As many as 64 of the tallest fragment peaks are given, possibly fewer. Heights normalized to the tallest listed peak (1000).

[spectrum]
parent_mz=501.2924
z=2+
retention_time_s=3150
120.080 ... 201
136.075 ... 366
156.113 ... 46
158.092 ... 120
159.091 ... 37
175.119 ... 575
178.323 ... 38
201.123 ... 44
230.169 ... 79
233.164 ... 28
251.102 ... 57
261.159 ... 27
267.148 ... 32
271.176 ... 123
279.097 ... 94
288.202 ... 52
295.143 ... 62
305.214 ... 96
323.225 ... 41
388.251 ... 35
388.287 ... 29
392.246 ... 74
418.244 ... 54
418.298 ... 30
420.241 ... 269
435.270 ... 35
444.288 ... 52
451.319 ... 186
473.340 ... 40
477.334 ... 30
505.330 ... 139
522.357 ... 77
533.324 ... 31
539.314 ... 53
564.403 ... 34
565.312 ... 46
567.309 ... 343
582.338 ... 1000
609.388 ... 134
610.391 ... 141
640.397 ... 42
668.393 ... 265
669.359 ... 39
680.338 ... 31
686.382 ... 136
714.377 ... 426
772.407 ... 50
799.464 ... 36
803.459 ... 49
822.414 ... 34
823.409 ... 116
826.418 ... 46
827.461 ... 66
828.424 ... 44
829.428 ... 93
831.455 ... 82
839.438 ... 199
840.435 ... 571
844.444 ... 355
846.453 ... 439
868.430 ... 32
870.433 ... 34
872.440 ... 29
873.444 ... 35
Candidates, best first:
  (ac)-VSPLQFLR | 0.80
Neutral mass: 1000.570 Da
Peaks accounted for:
imm(F)	120.080
y(1)-NH3	158.092
y(1)	175.119
a(2)	201.123
y(2)-NH3	271.176
y(2)	288.202
y(3)-NH3	418.244
y(3)	435.270
a(5)	539.314
b(5)	567.309
a(6)	686.382
b(6)	714.377
a(7)	799.464
b(7)	827.461

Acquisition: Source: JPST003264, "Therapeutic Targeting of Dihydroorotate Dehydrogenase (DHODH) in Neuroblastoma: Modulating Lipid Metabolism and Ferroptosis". Sample: Homo sapiens. The study tests whether the multi-kinase inhibitor Regorafenib acts through DHODH inhibition in neuroblastoma. Proteomes of SK-N-BE(2)C cells treated with Regorafenib or DMSO were compared with DHODH shRNA knockdown and LacZ control cells, three biological replicates each. All samples were multiplexed in one TMTpro 18-plex set and fractionated. Sample details: strain: SK-N-BE(2)C; material: cells; medium: DMEM with 10% fetal bovine serum; mixed conditions: Regorafenib vs DMSO vehicle, DHODH shRNA knockdown vs LacZ control; fraction: fraction 7. For digestion, trypsin was used. Recorded with HCD fragmentation (instrument: Orbitrap Fusion Lumos).